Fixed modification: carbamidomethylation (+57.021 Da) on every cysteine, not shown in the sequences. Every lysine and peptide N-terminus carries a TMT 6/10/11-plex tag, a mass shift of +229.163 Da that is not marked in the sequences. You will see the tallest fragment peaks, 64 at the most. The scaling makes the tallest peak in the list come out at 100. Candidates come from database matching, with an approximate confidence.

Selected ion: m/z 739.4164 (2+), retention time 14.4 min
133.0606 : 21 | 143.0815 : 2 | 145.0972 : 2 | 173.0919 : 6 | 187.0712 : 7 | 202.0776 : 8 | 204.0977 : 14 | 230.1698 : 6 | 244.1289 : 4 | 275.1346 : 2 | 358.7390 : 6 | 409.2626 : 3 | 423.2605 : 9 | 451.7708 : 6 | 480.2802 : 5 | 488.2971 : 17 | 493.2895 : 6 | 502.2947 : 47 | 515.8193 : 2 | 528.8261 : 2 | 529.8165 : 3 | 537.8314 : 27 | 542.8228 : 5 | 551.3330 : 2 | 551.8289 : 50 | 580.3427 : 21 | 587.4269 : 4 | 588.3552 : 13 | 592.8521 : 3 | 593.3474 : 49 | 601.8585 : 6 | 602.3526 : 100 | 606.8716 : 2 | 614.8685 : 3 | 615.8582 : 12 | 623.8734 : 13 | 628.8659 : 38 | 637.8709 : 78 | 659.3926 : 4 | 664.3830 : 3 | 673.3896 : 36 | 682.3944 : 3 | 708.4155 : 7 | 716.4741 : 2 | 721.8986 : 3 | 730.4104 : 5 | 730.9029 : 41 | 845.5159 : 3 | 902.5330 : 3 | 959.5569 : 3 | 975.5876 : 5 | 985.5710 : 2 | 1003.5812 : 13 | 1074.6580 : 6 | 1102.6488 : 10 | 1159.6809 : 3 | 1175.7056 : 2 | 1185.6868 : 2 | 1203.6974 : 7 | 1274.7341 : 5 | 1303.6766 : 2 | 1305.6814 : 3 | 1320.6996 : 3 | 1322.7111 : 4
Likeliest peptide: KEEGTVTAAN
Chance of being right: 99%
Close rivals: n/a
Modifications: only the fixed ones; Chemical formula: C57[13C]8H110N14[15N]2O22; Monoisotopic mass: 1476.8190 Da; Precursor mass error: -0.5 ppm; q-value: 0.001; Order not fixed by the main ion series: none
Peak identities:
133.0606 : 21 (y1) | 143.0815 : 2 (internal AA) | 145.0972 : 2 (internal TA-CO) | 173.0919 : 6 (internal TA) | 187.0712 : 7 (y2-NH3) | 202.0776 : 8 (n/a) | 204.0977 : 14 (y2) | 230.1698 : 6 (tag ion) | 244.1289 : 4 (internal TAA) | 275.1346 : 2 (y3) | 358.7390 : 6 (n/a) | 409.2626 : 3 (n/a) | 423.2605 : 9 (n/a) | 451.7708 : 6 (n/a) | 480.2802 : 5 (n/a) | 488.2971 : 17 (n/a) | 493.2895 : 6 (b5-H2O++) | 502.2947 : 47 (b5++) | 515.8193 : 2 (n/a) | 528.8261 : 2 (n/a) | 529.8165 : 3 (n/a) | 537.8314 : 27 (n/a) | 542.8228 : 5 (b6-H2O++) | 551.3330 : 2 (n/a) | 551.8289 : 50 (b6++) | 580.3427 : 21 (n/a) | 587.4269 : 4 (b1) | 588.3552 : 13 (n/a) | 592.8521 : 3 (n/a) | 593.3474 : 49 (b7-H2O++) | 601.8585 : 6 (n/a) | 602.3526 : 100 (b7++) | 606.8716 : 2 (n/a) | 614.8685 : 3 (n/a) | 615.8582 : 12 (n/a) | 623.8734 : 13 (n/a) | 628.8659 : 38 (b8-H2O++) | 637.8709 : 78 (b8++) | 659.3926 : 4 (n/a) | 664.3830 : 3 (b9-H2O++) | 673.3896 : 36 (b9++) | 682.3944 : 3 (n/a) | 708.4155 : 7 (n/a) | 716.4741 : 2 (b2) | 721.8986 : 3 (n/a) | 730.4104 : 5 (parent-H2O++) | 730.9029 : 41 (parent-NH3++) | 845.5159 : 3 (b3) | 902.5330 : 3 (b4) | 959.5569 : 3 (n/a) | 975.5876 : 5 (a5) | 985.5710 : 2 (b5-H2O) | 1003.5812 : 13 (b5) | 1074.6580 : 6 (a6) | 1102.6488 : 10 (b6) | 1159.6809 : 3 (n/a) | 1175.7056 : 2 (a7) | 1185.6868 : 2 (b7-H2O) | 1203.6974 : 7 (b7) | 1274.7341 : 5 (b8) | 1303.6766 : 2 (n/a) | 1305.6814 : 3 (n/a) | 1320.6996 : 3 (n/a) | 1322.7111 : 4 (n/a)

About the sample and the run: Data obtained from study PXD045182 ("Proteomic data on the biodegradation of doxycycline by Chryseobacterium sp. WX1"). Taxonomy: Chryseobacterium sp. P567. The sample: strain: WX1; material: cells; time: 24 h; medium: doxycycline degradation medium. Protein cleavage by trypsin. MS instrument: Orbitrap Exploris 480 | fragmentation: HCD.